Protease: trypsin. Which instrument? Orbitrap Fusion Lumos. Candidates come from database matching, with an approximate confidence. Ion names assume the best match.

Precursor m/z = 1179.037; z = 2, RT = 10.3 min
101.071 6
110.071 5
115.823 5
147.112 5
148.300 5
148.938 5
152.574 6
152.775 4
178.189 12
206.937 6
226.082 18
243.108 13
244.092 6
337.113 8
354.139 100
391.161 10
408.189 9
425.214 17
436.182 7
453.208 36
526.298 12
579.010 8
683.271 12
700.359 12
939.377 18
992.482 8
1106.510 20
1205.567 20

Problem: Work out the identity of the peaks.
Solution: 101.071 imm. Q; 110.071 imm. H; 147.112 y1; 226.082 b2; 243.108 int NQ; 244.092 int QD; 337.113 b3-NH3; 354.139 b3; 425.214 a4; 436.182 b4-NH3; 453.208 b4; 526.298 y4; 700.359 y6; 939.377 b8; 1106.510 y9; 1205.567 y10

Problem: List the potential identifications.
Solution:
1) [Gln->pyro-Glu]-QNQVQDNENVVNEYSSHLEK (prob. 0.99)

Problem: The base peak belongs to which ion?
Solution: You are looking at b3 at m/z 354.139, which corresponds to the first 3 residues (QNQ), charge 1+.

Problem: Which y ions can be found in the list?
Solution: y1, y4, y6, y9 and y10.

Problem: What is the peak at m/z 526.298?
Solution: The peak at m/z 526.298 is assigned to y4, which represents the last 4 residues (HLEK), charge 1+.

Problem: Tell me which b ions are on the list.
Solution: b2, b3, b4 and b8.